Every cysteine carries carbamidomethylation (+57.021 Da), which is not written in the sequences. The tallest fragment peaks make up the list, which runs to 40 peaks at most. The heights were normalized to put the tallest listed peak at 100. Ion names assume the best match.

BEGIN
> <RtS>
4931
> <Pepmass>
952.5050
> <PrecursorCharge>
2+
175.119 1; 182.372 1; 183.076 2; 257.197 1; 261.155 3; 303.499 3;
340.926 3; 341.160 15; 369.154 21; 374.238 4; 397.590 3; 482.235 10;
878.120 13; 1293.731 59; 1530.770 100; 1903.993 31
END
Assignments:
261.155 → y2 +NK
374.238 → y3 +L
1293.731 → y12
183.076 → b2 +(fo)-GP
369.154 → b3 +W
482.235 → b4 +L
1530.770 → b14
341.160 → a3
1903.993 → p
Best match: (fo)-GPWLEPLRGPNGLDLNK
Probability: 0.40
Observed mass: 1902.995 Da

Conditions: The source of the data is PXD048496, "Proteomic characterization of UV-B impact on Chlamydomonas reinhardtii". Source organism: Chlamydomonas reinhardtii. The sample: material: cells, membrane-enriched pellet; treatment: UV-B; time: 16 h; medium: High Salt Medium. Enzymatic digestion was performed using trypsin. The mass spectrometer used for acquisition was Q Exactive HF.